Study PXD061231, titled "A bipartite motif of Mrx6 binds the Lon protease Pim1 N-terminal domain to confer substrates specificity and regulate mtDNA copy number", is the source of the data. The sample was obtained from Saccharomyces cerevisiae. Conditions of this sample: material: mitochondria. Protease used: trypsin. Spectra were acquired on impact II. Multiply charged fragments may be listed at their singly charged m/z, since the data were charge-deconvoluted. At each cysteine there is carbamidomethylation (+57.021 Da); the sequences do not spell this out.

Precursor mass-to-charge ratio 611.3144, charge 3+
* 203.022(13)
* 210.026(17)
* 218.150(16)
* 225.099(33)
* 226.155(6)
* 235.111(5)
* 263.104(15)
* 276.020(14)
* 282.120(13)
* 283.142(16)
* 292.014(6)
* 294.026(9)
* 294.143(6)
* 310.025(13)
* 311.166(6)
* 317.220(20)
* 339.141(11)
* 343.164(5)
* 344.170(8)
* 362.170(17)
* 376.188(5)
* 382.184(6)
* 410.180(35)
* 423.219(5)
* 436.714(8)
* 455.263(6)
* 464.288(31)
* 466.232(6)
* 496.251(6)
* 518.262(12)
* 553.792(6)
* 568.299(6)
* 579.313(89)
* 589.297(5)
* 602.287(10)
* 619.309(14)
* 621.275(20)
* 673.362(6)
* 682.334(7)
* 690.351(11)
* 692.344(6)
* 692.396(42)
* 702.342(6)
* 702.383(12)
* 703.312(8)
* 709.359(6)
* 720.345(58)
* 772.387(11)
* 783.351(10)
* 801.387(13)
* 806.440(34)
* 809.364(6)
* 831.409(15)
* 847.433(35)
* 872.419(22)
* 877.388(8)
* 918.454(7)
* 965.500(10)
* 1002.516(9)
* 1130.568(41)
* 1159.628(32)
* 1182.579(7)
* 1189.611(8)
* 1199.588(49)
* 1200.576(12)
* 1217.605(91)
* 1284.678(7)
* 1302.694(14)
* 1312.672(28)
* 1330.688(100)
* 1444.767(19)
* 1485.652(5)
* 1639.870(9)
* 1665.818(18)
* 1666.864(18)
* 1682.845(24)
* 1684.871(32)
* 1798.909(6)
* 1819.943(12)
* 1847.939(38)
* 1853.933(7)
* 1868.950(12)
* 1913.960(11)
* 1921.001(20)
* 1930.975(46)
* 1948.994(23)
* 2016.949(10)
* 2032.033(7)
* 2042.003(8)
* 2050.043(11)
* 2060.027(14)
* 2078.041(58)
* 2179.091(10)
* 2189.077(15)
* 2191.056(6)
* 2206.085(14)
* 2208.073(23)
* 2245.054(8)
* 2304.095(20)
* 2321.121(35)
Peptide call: NTRETAQAINGWELTK (confidence 0.90)
Mods: none; Formula: C78H126N24O27; Calculated monoisotopic mass: 1830.9224 Da; Precursor error: -0.6 ppm; Residues whose order the peaks leave open: N1-T5, N10-K16
Ions assigned: 847.433 (y7), 1159.628 (y10), 602.287 (b5), 801.387 (b7), 872.419 (b8), 436.714 (b8++)